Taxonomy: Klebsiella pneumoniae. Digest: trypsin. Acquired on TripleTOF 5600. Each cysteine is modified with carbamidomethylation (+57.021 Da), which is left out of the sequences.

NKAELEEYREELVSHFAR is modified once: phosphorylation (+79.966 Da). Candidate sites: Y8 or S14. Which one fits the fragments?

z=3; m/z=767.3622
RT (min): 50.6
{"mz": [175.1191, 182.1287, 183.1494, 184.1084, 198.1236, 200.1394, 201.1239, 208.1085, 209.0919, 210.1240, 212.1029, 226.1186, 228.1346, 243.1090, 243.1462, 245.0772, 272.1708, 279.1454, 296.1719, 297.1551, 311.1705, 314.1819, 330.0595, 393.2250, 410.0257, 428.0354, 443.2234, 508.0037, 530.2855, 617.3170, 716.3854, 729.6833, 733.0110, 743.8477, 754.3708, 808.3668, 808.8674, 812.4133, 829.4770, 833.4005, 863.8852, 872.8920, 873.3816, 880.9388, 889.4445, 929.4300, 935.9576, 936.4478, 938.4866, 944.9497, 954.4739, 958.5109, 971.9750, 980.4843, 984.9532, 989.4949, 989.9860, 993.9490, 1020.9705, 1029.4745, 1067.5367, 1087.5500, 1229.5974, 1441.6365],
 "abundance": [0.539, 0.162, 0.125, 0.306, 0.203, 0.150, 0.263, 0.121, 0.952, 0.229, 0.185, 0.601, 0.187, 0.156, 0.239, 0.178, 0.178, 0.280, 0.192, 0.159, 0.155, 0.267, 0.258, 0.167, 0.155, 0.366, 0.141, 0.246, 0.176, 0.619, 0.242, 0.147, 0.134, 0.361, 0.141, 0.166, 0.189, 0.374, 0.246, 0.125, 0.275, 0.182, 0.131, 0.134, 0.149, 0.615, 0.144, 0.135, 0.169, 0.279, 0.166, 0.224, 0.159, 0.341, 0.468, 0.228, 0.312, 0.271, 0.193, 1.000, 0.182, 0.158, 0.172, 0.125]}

Site assignment: Y8 (NKAELEEY(ph)REELVSHFAR). y5 at 617.3170, y6 at 716.3854 and y7 at 829.4770 can be matched with the modification on Y8, but not with it on S14.

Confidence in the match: 99%
Peak annotations:
  1029.4745 y16^2
  617.3170 y5
  929.4300 y14^2
  226.1186 b2-NH3
  175.1191 y1
  984.9532 y15-H2O^2
  743.8477 y11^2
  863.8852 y13-H2O^2
  993.9490 y15^2
  314.1819 b3
  829.4770 y7
  716.3854 y6
  243.1462 b2
  958.5109 y8
  1020.9705 y16-NH3^2
  296.1719 b3-H2O
  808.8674 y12^2 13C
  872.8920 y13^2
  530.2855 y4
  393.2250 y3
  808.3668 y12^2
  297.1551 b3-NH3
  1087.5500 y9
  200.1394 internal KA
  443.2234 b4